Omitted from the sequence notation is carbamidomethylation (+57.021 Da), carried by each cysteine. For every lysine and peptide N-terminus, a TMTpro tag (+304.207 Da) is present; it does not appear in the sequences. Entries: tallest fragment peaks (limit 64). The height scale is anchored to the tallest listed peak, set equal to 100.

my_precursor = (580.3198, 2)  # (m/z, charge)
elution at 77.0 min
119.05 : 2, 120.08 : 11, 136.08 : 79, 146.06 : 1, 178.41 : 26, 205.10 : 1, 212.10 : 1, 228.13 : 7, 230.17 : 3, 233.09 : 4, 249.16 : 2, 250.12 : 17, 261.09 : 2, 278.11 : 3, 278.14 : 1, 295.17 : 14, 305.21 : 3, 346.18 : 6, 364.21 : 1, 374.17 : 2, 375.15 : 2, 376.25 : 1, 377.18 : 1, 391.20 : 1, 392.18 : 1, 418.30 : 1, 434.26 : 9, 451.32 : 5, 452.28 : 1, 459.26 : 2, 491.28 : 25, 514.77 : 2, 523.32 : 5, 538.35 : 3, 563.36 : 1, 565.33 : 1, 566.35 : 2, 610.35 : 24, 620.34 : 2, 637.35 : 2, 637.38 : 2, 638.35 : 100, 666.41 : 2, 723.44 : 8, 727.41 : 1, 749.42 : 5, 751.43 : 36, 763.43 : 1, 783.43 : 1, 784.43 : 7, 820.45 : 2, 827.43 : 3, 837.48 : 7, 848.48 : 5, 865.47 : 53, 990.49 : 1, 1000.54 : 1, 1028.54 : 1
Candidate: EGFINYL (confidence 0.99)
Molecular formula: C49[13C]7H83N9[15N]2O15
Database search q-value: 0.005
Protein's organism: Homo sapiens
Observed mass: 1158.625 Da
Order taken from the database: none
Interpreted peaks: 120.08 is imm F; 136.08 is imm Y; 205.10 is GF internal; 228.13 is IN internal; 250.12 is NY-28 internal; 278.11 is NY internal; 295.17 is y2; 305.21 is whole tag; 391.20 is y3-18; 392.18 is y3-17; 434.26 is b1; 491.28 is b2; 610.35 is a3; 620.34 is b3-18; 638.35 is b3; 723.44 is a4; 751.43 is b4; 837.48 is a5; 865.47 is b5; 1000.54 is a6; 1028.54 is b6

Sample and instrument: In terms of species, the sample is from Homo sapiens. Recorded for this sample: strain: HCT116; material: cell lysate; extract: soluble fraction after 48-58 °C heat gradient; multiplexed treatments: water control, O-acetyl-ADP-ribose, ADP-ribose, nicotinamide, NAD, AMP (1 mM each). Digested with trypsin. Spectra were acquired by HCD fragmentation; the instrument was Orbitrap Fusion Lumos.